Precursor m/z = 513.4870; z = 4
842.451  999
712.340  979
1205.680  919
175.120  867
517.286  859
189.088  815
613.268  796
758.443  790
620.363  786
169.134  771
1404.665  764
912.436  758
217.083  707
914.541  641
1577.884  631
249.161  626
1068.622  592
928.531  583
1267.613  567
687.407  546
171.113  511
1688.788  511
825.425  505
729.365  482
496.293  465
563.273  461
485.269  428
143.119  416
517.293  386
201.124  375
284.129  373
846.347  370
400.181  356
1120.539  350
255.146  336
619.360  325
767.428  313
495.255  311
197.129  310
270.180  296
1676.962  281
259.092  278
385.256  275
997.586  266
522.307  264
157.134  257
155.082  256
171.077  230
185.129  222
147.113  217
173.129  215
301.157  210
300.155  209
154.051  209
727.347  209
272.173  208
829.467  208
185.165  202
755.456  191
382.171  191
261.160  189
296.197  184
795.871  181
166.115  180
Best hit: SEFPADHFYDIPDGERR
Confidence: near certain, 99%
Molecular formula: C91H127N25O30; Calculated mass: 2049.9181 Da; Intensity explained: 31%; Bond coverage: 11 of 16; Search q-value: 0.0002; Protein match: DUF5107 domain-containing protein (SRIMR7_07075, A0ABY3YV89); Location: 258-274
Peak assignments:
y2(2+) 166.12
y1 175.12
a2 189.09
b2 217.08
y4 517.29
y14(3+) 563.27
y6-17 712.34
y6 729.37
y13(2+) 795.87
y7-17 825.43
y7 842.45
y9 1120.54
y10 1267.61
y11 1404.67

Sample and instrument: The sample analysed here came from Streptomyces rimosus subsp. rimosus. Recorded for this sample: material: cells. Proteolysis: trypsin. Instrument for these spectra: Q Exactive HF. Note that fragments of known charge are reported as if singly charged.